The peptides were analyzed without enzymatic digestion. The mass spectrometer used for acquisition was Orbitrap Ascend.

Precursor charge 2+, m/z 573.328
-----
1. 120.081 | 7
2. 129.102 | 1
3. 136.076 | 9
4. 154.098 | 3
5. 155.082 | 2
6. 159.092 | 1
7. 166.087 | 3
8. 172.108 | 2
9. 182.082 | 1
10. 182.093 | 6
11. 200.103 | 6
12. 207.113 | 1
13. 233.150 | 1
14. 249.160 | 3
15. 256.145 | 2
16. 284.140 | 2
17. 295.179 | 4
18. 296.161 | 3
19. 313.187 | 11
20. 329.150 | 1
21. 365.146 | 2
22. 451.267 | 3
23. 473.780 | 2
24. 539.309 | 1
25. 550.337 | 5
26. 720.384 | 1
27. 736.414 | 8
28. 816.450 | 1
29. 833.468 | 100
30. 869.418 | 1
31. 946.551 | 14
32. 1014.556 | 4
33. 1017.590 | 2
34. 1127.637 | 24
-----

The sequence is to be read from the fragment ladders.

Given a precursor m/z of 573.328 and a charge of 2+, the neutral mass equals 1144.641 Da.

y series, reading in from the C-terminus, initial value water plus a proton (19.018):
y 451.267: +432.249 = a stretch of undetermined residues
y 550.337: +99.070 = V
y 736.414: +186.077 = W
y 833.468: +97.054 = P
y 946.551: +113.083 = L/I
y 1017.590: +71.039 = A
MH+ exceeds the last y ion by 128.06, corresponding to Q

Beginning at a proton (1.007), read the b ions from the N-terminus:
b2 200.103: +199.096 = a gap that may be A + Q (this step gives no order)
b3 313.187: +113.084 = L/I
b 1014.556: +701.369 = a stretch of undetermined residues
Going from the last b ion to the whole peptide (MH+ minus water): 113.08 = L/I

Between the cleavages of b 1014.556 and y 451.267, by the precursor mass: 319.17 = a gap that may be R + Y (this step gives no order)

Sequence with mass gaps: QALPWV[319.17 Da]L. Any L could be I.

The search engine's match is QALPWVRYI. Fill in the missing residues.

RY accounts for the 319.17 gap (calc. 319.164).
Total: 1144.639 Da calculated, 1144.641 Da from the precursor.

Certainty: almost certain
What each peak is:
| m/z | ion |
|---|---|
| 136.076 | imm(Y) |
| 159.092 | imm(W) |
| 172.108 | a_2 |
| 182.093 | b_2-H2O |
| 200.103 | b_2 |
| 256.145 | PW-CO internal |
| 284.140 | PW internal |
| 295.179 | b_3-H2O |
| 296.161 | b_3-NH3 |
| 313.187 | b_3 |
| 451.267 | y_3 |
| 473.780 | y_7++ |
| 539.309 | PWVR internal |
| 550.337 | y_4 |
| 736.414 | y_5 |
| 833.468 | y_6 |
| 946.551 | y_7 |
| 1014.556 | b_8 |
| 1017.590 | y_8 |